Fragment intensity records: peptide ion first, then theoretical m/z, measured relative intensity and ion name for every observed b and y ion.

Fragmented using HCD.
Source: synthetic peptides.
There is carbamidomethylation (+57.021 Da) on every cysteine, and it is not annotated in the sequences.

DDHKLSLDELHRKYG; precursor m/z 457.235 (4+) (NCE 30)
175.1044 3 y4+++
231.0612 10 b2
239.1026 17 y2
262.1530 3 y4++
305.1532 13 b5++
330.6824 23 y5++
348.6692 6 b6++
367.1976 6 y3
368.1201 16 b3
387.2245 49 y6++
405.2112 6 b7++
406.5473 4 y10+++
451.7458 48 y7++
462.7247 11 b8++
486.9403 9 y12+++
496.2150 21 b4
509.2592 100 y8++
523.2987 24 y4
527.2460 6 b9++
529.9461 4 b13+++
532.6266 51 y13+++
565.8013 93 y9++
570.9689 10 y14+++
609.3173 81 y10++
660.3576 32 y5
665.8593 21 y11++
696.3311 4 b6
729.9068 10 y12++
773.4417 8 y6
902.4843 4 y7
1017.5112 8 y8

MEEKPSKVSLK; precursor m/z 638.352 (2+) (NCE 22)
147.1128 23 y1
261.0904 29 b2
390.1329 31 b3
443.7896 10 y8++
508.3109 100 y9++
518.2279 16 b4
565.2997 11 b10++
615.2807 13 b5
758.4771 98 y7
886.5720 16 y8
1015.6146 16 y9
1129.5922 16 b10

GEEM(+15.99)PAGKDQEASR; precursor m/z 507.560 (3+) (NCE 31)
187.0713 15 b2
316.1139 9 b3
333.1881 3 y3
445.7200 15 y8++
462.2307 4 y4
481.2385 12 y9++
529.7649 100 y10++
590.2892 4 y5
603.2826 9 y11++
667.8039 5 y12++
705.3162 13 y6
890.4326 10 y8
961.4697 3 y9
1058.5225 4 y10

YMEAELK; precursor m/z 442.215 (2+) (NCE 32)
147.1128 44 y1
260.1969 83 y2
295.1111 12 b2
389.2395 14 y3
424.1537 3 b3
460.2766 42 y4
589.3192 100 y5
720.3597 90 y6

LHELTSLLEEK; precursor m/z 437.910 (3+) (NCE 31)
147.1128 33 y1
251.1503 61 b2
259.6447 10 y4++
276.1554 58 y2
380.1928 58 b3
405.1980 35 y3
493.2769 12 b4
518.2820 100 y4
594.3246 14 b5
631.3661 27 y5
681.3566 36 b6
718.3981 17 y6
794.4407 12 b7

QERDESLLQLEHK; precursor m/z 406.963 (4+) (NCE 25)
142.5895 8 y2++
147.1128 72 y1
207.1108 19 y3++
263.6528 10 y4++
284.1717 54 y2
327.6821 11 y5++
384.2242 79 y6++
413.2143 24 y3
429.7012 16 b7++
440.7662 38 y7++
484.2822 27 y8++
486.2433 10 b8++
493.5793 20 b12+++
499.5950 8 y12+++
526.2984 100 y4
529.2365 6 b4
654.3569 64 y5
745.3111 22 b6
767.4410 28 y6
858.3952 28 b7
971.4792 6 b8

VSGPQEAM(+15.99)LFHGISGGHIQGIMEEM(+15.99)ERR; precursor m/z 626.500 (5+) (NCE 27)
166.1137 42 y2++
175.1190 34 y1
187.1077 77 b2
244.1292 8 b3
304.1527 7 y4++
368.6740 14 y5++
469.2405 8 b5
515.5818 9 y12+++
583.7682 34 y9++
598.2831 26 b6
607.2872 100 b11++
612.3017 25 b18+++
639.3086 59 y17+++
647.7975 42 y10++
684.9949 38 y18+++
734.0177 15 y19+++
736.3406 81 y5
771.7124 13 y20+++
798.3841 19 b23+++
820.7242 19 y21+++
844.4033 53 y22+++
873.4065 29 y15++
887.4174 44 y23+++
958.4593 19 y17++